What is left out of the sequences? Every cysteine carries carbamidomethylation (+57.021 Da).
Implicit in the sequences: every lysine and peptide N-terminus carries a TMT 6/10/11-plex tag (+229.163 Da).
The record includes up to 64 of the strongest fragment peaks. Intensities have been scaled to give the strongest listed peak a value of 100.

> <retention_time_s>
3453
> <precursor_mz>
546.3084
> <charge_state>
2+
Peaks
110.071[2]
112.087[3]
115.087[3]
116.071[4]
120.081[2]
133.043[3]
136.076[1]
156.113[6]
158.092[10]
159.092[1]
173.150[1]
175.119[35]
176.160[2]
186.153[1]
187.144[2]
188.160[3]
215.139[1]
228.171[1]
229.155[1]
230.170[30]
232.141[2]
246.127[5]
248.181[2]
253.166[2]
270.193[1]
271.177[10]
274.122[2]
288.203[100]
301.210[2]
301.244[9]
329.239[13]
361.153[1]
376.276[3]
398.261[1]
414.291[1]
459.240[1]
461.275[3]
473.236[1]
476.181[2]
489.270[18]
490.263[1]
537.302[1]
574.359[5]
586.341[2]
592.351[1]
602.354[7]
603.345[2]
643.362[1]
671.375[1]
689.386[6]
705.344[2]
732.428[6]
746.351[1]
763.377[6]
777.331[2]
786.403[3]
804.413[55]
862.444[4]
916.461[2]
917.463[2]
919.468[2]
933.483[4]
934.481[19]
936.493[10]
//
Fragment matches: 175.119 -> y1, 288.203 -> y2, 490.263 -> y4, 603.345 -> y5, 763.377 -> y6, 329.239 -> b1, 489.270 -> b2, 602.354 -> b3, 689.386 -> b4, 804.413 -> b5, 158.092 -> y1-NH3, 270.193 -> y2-H2O, 271.177 -> y2-NH3, 473.236 -> y4-NH3, 746.351 -> y6-NH3, 671.375 -> b4-H2O, 786.403 -> b5-H2O, 301.244 -> a1, 461.275 -> a2, 574.359 -> a3, 537.302 -> parent-H2O++, 246.127 -> internal-CI-CO, 274.122 -> internal-CI, 361.153 -> internal-CIS, 476.181 -> internal-CISD, 112.087 -> immonium R-NH3, 133.043 -> immonium C(cam), 230.170 -> intact tag
Plausible peptides:
1) VCISDLR (0.50)
2) VCLSDLR (0.50)
The I/L forms fit the peaks equally well.

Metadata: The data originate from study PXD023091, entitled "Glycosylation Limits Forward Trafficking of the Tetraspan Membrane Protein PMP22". The biological material was derived from Homo sapiens. Proteins were digested with trypsin. Spectra were acquired by HCD fragmentation.